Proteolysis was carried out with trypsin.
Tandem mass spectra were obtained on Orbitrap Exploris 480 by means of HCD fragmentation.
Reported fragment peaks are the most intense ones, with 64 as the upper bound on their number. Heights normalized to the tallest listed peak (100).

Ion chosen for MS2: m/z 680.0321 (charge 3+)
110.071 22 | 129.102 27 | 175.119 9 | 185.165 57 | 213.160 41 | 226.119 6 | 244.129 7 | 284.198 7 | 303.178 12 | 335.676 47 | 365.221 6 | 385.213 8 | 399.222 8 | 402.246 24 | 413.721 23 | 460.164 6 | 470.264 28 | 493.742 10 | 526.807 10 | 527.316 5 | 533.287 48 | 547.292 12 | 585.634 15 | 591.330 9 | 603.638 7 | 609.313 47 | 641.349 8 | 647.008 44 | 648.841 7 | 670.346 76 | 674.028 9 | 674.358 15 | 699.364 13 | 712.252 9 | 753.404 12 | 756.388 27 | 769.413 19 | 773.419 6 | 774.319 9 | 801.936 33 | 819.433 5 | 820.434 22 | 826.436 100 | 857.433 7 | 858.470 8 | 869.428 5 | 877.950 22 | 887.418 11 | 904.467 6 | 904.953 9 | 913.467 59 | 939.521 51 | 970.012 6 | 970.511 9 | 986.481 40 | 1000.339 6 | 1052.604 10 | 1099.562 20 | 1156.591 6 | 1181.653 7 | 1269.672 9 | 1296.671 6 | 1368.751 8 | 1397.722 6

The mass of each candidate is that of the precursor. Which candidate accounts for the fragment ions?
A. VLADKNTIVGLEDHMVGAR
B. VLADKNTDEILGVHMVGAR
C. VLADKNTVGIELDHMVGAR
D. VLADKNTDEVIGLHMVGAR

Choice B, VLADKNTDEILGVHMVGAR.

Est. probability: 99%
Assigned peaks:
175.12	y1
303.18	y3
402.25	y4
533.29	y5
670.35	y6
335.68	y6++
769.41	y7
385.21	y7++
826.44	y8
413.72	y8++
939.52	y9
470.26	y9++
1052.60	y10
526.81	y10++
1181.65	y11
591.33	y11++
1296.67	y12
648.84	y12++
1397.72	y13
699.36	y13++
756.39	y14++
820.43	y15++
877.95	y16++
585.63	y16+++
913.47	y17++
609.31	y17+++
970.01	y18++
647.01	y18+++
213.16	b2
284.20	b3
399.22	b4
527.32	b5
857.43	b8
986.48	b9
493.74	b9++
1099.56	b10
1269.67	b12
1368.75	b13
753.40	b14++
869.43	y16-NH3++
904.47	y17-H2O++
904.95	y17-NH3++
185.17	a2
674.03	p-H2O+++
674.36	p-NH3+++
244.13	int. DK
110.07	imm H
970.51	y18++ M+1